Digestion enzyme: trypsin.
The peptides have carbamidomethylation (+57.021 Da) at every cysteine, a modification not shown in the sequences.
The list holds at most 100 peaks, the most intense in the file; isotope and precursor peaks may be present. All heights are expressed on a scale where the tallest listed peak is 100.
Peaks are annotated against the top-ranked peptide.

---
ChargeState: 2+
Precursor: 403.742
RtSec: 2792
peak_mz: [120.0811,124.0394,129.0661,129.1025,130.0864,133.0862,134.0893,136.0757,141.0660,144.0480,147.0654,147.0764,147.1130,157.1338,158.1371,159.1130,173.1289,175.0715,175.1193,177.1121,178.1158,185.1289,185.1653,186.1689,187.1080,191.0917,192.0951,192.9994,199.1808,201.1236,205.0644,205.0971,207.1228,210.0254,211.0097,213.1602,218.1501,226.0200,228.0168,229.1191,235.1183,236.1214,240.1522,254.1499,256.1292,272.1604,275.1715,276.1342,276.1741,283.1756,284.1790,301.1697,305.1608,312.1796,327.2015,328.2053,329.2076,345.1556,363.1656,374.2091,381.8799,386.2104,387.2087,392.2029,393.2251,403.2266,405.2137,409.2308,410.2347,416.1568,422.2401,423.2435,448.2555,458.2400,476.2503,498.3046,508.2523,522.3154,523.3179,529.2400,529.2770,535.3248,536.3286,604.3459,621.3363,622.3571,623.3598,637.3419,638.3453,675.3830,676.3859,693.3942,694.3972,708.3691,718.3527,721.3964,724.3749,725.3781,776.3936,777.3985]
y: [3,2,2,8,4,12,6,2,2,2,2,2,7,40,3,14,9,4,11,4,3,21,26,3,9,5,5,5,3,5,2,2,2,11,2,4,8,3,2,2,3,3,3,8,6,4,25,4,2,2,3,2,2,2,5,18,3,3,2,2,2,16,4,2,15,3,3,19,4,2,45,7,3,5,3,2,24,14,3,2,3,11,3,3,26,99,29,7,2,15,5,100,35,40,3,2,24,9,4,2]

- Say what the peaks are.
  147.11 is y1 +K, 218.15 is y2 +A, 275.17 is y3 +G, 422.24 is y4 +F, 535.32 is y5 +I, 622.36 is y6 +S, 693.39 is y7 +A, 185.13 is b2 +IA, 272.16 is b3 +S, 129.10 is y1-H2O, 130.09 is y1-NH3, 201.12 is y2-NH3, 604.35 is y6-H2O, 675.38 is y7-H2O, 254.15 is b3-H2O, 157.13 is a2, 129.07 is int(GA), 205.10 is int(FG), 276.13 is int(FGA), 405.21 is int(SIFG), 120.08 is immonium F, 158.14 is a2 13C, 276.17 is y3 13C, 423.24 is y4 13C, 536.33 is y5 13C, 623.36 is y6 13C, 676.39 is y7-H2O 13C, 694.40 is y7 13C

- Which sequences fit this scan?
    IASIFGAK (confidence 99%)
Probable second peptide in the scan: VSIDAFR/2 at m/z 404.22, with 175.12 is y1, 187.11 is b2, 393.23 is y3, 508.25 is y4, 621.34 is y5, 708.37 is y6